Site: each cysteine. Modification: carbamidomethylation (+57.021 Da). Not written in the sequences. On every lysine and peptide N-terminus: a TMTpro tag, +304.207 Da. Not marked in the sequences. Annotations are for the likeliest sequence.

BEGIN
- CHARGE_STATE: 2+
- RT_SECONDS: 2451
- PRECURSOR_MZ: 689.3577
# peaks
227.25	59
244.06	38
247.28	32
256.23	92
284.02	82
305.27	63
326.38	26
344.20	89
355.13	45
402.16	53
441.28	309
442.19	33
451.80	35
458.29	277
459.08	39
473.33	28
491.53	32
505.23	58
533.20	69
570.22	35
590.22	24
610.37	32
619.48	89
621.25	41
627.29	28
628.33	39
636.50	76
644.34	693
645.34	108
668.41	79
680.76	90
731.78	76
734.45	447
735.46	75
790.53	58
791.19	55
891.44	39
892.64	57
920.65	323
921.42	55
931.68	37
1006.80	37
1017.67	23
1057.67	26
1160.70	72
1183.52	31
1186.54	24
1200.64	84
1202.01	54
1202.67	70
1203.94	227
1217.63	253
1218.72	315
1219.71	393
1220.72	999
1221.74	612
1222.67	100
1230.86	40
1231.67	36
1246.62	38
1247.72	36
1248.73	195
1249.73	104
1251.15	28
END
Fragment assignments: y3 +PWR 458.29; y5 +GE 644.34; b3 +SVQ 619.48; b4 +D 734.45; b6 +GE 920.65; b7 +P 1017.67; y2-NH3 344.20; y3-NH3 441.28; y5-NH3 627.29; b2-H2O 473.33; b8-NH3 1186.54; precursor-H2O(2+) 680.76; y3-NH3 isotope 442.19; y5 isotope 645.34; b4 isotope 735.46
Candidates:
* SVQDGEPWR, confident
Mods: only the fixed ones; Monoisotopic mass: 1376.7009 Da; Precursor mass error: -0.1 ppm; Share of listed intensity explained: 34%; Bonds covered: 4 of 8; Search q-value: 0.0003; Protein: E3 ubiquitin-protein ligase TRIM58 (TRIM58, Q8NG06); Location: 312-320; Species: Homo sapiens; Order taken from the database: S1-Q3, G5-E6, W8-R9

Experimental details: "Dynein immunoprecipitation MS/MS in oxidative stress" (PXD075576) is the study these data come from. Organism of origin: Homo sapiens. Protease used: trypsin. Acquired on Orbitrap Eclipse with HCD. The fragment scans are low resolution (about ±0.5 m/z).